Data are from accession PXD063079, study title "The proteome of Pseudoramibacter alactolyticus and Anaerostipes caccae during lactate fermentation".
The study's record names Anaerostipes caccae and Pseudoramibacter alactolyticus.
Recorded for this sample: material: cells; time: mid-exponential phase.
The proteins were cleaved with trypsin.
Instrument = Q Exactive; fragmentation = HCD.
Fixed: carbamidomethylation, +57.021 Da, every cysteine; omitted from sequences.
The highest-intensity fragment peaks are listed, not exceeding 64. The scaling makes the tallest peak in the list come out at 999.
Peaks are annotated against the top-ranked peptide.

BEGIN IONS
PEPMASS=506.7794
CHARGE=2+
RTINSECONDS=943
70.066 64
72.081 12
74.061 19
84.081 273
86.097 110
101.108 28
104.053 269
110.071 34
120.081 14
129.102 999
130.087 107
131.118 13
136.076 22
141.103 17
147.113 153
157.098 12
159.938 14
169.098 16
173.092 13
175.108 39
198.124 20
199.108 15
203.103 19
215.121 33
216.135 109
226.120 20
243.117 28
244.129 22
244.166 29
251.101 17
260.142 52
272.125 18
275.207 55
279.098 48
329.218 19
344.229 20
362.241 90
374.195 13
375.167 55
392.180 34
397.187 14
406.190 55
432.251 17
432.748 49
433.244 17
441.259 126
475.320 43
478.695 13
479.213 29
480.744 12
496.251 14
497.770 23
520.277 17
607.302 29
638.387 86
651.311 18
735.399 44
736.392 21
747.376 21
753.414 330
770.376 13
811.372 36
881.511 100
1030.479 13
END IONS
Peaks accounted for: 84.081 K-NH3 immonium, 86.097 L/I immonium, 101.108 K immonium, 104.053 M immonium, 129.102 y1-H2O, 130.087 y1-NH3, 136.076 Y immonium, 147.113 y1, 198.124 internal SK-H2O, 216.135 internal SK, 243.117 b2-NH3, 244.129 internal KD, 251.101 internal DY-CO, 260.142 b2, 275.207 y2, 279.098 internal DY, 329.218 internal LSK, 344.229 y3-H2O, 362.241 y3, 375.167 b3, 392.180 internal DYL, 432.251 y7-H2O++, 432.748 y7-NH3++, 441.259 y7++, 475.320 y4, 479.213 internal DYLS, 497.770 precursor-H2O++, 520.277 internal KDYL, 638.387 y5, 651.311 b5, 735.399 y6-H2O, 736.392 y6-NH3, 753.414 y6, 881.511 y7
Peptide: MKDYLSKK
Confidence: 99%
Chemical formula: C45H77N11O13S; Theoretical neutral mass: 1011.5423 Da; Precursor mass error: +1.9 ppm; Cleavages seen: 7 of 7; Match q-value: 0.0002; Protein match: Pyruvate:ferredoxin oxidoreductase (nifJ, B0MBA7); Location: 953-960; Observed mass: 1011.544 Da; Order taken from the database: none